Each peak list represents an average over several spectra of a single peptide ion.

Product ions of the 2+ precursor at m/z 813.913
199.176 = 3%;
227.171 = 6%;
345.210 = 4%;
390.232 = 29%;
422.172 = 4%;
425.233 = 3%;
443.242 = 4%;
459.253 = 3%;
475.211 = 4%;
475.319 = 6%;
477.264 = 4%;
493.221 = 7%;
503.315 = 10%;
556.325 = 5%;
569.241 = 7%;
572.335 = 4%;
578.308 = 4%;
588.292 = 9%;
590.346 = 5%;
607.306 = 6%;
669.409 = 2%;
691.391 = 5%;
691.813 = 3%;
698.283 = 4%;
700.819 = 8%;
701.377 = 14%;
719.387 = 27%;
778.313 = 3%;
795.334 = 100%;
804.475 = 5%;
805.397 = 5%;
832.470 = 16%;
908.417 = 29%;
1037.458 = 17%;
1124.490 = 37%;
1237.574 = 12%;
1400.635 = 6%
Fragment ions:
* 422.172 = y3
* 569.241 = y4
* 698.283 = y5
* 795.334 = y6
* 908.417 = y7
* 1037.458 = y8
* 1124.490 = y9
* 1237.574 = y10
* 1400.635 = y11
* 700.819 = y11++
* 227.171 = b2
* 390.232 = b3
* 503.315 = b4
* 590.346 = b5
* 719.387 = b6
* 832.470 = b7
* 778.313 = y6-NH3
* 691.813 = y11-H2O++
* 572.335 = b5-H2O
* 701.377 = b6-H2O
* 199.176 = a2
* 475.319 = a4
* 691.391 = a6
* 804.475 = a7
* 443.242 = int. LSEL
* 477.264 = int. LYLS
* 493.221 = int. YLSE
Best match: ILYLSELPEFC(+57.02)SR [99%]
Modifications: carbamidomethylation on C11
Formula: C74H115N17O22S
Monoisotopic mass: 1625.8123 Da
Intensity explained: 89%
Bonds covered: 9 of 12

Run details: Sample: Zea mays. Which fragmentation method? CID.